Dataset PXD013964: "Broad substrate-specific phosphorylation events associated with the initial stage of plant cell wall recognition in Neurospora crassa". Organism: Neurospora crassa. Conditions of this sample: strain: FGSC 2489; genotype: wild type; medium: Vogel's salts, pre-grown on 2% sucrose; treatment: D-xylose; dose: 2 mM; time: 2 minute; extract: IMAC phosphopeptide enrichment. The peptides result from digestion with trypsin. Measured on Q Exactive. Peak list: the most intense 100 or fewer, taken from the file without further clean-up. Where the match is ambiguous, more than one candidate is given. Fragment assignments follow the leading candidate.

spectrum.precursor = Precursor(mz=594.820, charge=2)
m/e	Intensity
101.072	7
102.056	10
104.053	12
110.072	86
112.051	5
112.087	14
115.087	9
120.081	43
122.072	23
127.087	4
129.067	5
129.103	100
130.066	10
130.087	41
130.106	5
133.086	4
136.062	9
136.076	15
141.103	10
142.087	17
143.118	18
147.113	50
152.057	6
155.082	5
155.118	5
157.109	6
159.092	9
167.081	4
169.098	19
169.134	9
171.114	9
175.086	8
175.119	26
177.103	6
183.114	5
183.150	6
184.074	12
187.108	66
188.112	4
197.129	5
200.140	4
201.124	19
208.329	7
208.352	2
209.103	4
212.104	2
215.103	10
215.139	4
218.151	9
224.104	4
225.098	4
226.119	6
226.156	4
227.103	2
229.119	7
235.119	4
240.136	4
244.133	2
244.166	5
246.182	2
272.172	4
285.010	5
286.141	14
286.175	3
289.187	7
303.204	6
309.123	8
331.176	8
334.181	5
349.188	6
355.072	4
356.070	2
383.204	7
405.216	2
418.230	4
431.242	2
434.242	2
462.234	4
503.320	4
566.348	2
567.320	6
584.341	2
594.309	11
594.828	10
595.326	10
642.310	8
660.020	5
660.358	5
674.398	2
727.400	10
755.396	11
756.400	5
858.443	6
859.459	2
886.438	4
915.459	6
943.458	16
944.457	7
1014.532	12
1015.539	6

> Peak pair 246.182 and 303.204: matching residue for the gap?
The peaks are 57.022 apart, matching glycine (G) with residue mass 57.021.

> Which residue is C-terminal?
K, that is, lysine.

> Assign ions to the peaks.
101.072: Imm-Q, 104.053: Imm-M, 112.087: Imm-R-17, 129.103: y(1)-18, 130.087: y(1)-17, 130.106: y(1)-18 isotope, 147.113: y(1), 159.092: Imm-W, 246.182: y(2), 286.175: y(3)-17, 303.204: y(3), 434.242: y(4), 642.310: b(6), 727.400: a(7), 755.396: b(7), 756.400: b(7) isotope, 858.443: a(8), 886.438: b(8), 915.459: a(9), 943.458: b(9), 944.457: b(9) isotope

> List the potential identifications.
RQWGGGIMGVK
Estimated probability: 0.99

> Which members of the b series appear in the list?
b6, b7, b8 and b9.

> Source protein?
60S ribosomal protein L8 (NCU04779, Q7S630), residues 183 to 193.